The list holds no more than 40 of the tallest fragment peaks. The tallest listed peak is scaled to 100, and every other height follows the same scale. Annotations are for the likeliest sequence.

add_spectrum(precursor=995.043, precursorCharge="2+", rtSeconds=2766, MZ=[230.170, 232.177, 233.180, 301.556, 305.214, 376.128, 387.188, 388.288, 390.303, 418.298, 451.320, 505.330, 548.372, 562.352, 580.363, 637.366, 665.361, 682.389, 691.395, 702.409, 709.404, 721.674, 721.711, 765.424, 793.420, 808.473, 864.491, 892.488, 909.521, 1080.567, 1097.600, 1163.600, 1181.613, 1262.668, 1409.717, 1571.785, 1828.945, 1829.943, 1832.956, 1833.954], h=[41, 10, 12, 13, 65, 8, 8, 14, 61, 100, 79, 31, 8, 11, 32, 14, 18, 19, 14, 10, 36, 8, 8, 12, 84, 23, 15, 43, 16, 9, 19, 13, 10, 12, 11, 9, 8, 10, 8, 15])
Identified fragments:
y1 +K(tmtpro)	451.320
y2 +E	580.363
y3 +E	709.404
y4 +V	808.473
y5 +T	909.521
y7 +TS	1097.600
y11	1571.785
b1 +(tmtpro)-I	418.298
b2 +S	505.330
b3 +C(cam)	665.361
b4 +Q	793.420
b5 +V	892.488
b7 +TS	1080.567
b8 +T	1181.613
b10 +VE	1409.717
y2-H2O	562.352
y3-H2O	691.395
b8-H2O	1163.600
b9-H2O	1262.668
a1	390.303
a3	637.366
a4	765.424
a5	864.491
int(SC(cam)Q)	376.128
intact tag	305.214
Interpretation: (tmtpro)-ISC(cam)QVTSTVEEK(tmtpro), 99%
Modifications: a TMTpro tag on the N-terminus, carbamidomethylation on C3 and a TMTpro tag on K12; Theoretical neutral mass: 1988.0745 Da; Matched intensity: 80%; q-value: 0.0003; Observed mass: 1988.071 Da; Order taken from the database: T6-S7

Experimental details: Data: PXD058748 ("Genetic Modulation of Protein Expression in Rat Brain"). The sample material stems from Rattus norvegicus. The sample: material: whole brain. Digestion enzyme: trypsin. Precursors were fragmented using HCD; instrument: Orbitrap Fusion.